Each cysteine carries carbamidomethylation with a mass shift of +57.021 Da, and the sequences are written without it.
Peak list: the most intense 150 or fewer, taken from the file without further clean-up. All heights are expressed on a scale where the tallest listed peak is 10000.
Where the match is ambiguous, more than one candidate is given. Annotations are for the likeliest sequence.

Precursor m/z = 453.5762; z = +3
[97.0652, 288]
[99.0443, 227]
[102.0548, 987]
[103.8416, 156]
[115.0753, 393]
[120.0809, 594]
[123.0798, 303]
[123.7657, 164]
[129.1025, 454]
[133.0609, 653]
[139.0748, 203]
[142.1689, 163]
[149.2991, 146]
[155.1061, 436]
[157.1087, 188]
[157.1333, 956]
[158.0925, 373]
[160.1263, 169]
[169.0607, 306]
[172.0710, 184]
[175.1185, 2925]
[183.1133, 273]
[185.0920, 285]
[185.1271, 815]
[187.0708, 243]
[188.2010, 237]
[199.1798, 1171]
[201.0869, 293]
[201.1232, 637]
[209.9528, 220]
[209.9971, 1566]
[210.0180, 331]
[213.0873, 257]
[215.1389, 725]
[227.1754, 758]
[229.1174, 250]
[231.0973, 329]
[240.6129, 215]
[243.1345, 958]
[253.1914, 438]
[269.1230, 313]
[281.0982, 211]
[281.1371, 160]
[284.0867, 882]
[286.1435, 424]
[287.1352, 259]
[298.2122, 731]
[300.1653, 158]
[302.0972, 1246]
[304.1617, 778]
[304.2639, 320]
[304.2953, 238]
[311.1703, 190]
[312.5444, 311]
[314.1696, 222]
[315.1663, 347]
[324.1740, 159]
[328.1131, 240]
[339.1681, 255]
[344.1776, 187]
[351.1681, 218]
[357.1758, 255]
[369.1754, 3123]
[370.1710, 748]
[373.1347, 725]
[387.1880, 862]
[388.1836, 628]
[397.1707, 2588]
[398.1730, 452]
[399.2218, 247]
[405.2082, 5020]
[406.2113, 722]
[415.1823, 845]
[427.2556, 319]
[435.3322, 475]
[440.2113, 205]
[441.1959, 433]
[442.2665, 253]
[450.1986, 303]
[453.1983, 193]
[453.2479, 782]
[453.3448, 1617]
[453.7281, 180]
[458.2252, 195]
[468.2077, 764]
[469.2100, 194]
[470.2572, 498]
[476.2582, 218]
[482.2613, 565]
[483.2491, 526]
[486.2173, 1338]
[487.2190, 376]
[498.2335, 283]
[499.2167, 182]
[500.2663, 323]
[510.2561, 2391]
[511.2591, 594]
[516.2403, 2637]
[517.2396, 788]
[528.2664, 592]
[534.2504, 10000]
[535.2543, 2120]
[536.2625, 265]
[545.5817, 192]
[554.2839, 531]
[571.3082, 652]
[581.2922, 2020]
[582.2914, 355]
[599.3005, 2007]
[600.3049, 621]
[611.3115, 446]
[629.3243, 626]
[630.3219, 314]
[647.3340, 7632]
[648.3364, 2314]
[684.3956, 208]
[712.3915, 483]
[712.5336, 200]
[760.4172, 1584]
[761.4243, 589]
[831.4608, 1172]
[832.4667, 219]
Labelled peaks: [(102.0548, "a1"), (157.1087, "y1-H2O"), (157.1333, "internal LA-CO"), (158.0925, "y1-NH3"), (169.0607, "b2-H2O"), (175.1185, "y1"), (185.1271, "internal LA"), (187.0708, "b2"), (199.1798, "internal IL-CO"), (201.1232, "internal DI-CO"), (213.0873, "internal ET-H2O"), (215.1389, "internal LE-CO"), (227.1754, "internal IL"), (229.1174, "internal DI"), (231.0973, "internal ET"), (243.1345, "internal LE"), (284.0867, "b3-H2O"), (287.1352, "y2-NH3"), (298.2122, "internal ILA"), (302.0972, "b3"), (304.1617, "y2"), (315.1663, "y5-H2O²⁺"), (324.1740, "y5²⁺"), (387.1880, "a4"), (388.1836, "y3-NH3"), (397.1707, "b4-H2O"), (398.1730, "b4-H2O+i"), (399.2218, "internal GDIL"), (405.2082, "y3"), (406.2113, "y3+i"), (415.1823, "b4"), (427.2556, "internal ALLE"), (500.2663, "a5"), (510.2561, "b5-H2O"), (511.2591, "b5-H2O+i"), (516.2403, "y4-H2O"), (517.2396, "y4-H2O+i"), (528.2664, "b5"), (534.2504, "y4"), (535.2543, "y4+i"), (536.2625, "y4+2i"), (571.3082, "a6"), (581.2922, "b6-H2O"), (582.2914, "b6-H2O+i"), (599.3005, "b6"), (600.3049, "b6+i"), (629.3243, "y5-H2O"), (630.3219, "y5-H2O+i"), (647.3340, "y5"), (648.3364, "y5+i"), (684.3956, "a7"), (712.3915, "b7"), (760.4172, "y6"), (761.4243, "y6+i"), (831.4608, "y7"), (832.4667, "y7+i")]
Likeliest peptide: EGDILALLETER (confident)
Calculated mass: 1357.7089 Da
Mass error: -1.6 ppm
Bonds covered: 10 of 11
Protein match: Ribosomal protein RPS28 (TGGT1_209290, S7UIH9)
Position in protein: 101-112
Residues the ladder does not order: E1-G2

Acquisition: organism=Toxoplasma gondii GT1. Recorded for this sample: material: tachyzoites. Proteins were subjected to digestion with trypsin. Instrument used: Q Exactive.